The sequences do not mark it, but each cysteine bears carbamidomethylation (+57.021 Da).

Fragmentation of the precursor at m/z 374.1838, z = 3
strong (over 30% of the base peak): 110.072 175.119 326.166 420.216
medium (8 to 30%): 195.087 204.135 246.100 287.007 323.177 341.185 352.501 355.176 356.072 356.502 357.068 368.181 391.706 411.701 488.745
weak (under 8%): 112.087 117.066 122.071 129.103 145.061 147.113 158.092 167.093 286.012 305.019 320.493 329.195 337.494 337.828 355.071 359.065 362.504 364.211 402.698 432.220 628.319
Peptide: GSHGHGRQER, very strong
Calculated mass: 1119.5282 Da | Precursor mass error: +1.2 ppm | Share of listed intensity explained: 70% | Bond coverage: 7 of 9 | Source protein: Zinc transporter SLC39A7 (SLC39A7, Q92504) | Position in protein: 259-268 | Taxon: Homo sapiens | Neutral mass: 1119.530 Da
Fragment matches:
immonium H	110.072
immonium R-17	112.087
a2	117.066
b2	145.061
y1-17	158.092
internal HG-28	167.093
y1	175.119
internal HG	195.087
y5^2	323.177
y8^3	326.166
y9^3	355.176
prec-18^3	368.181
y6^2	391.706
y7-17^2	411.701
y7^2	420.216
y3	432.220
y8^2	488.745
y5-17	628.319

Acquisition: Species: Homo sapiens. Sample details: material: cell line; strain: TOV112D. Protein digestion was performed with trypsin. The fragments were produced by HCD.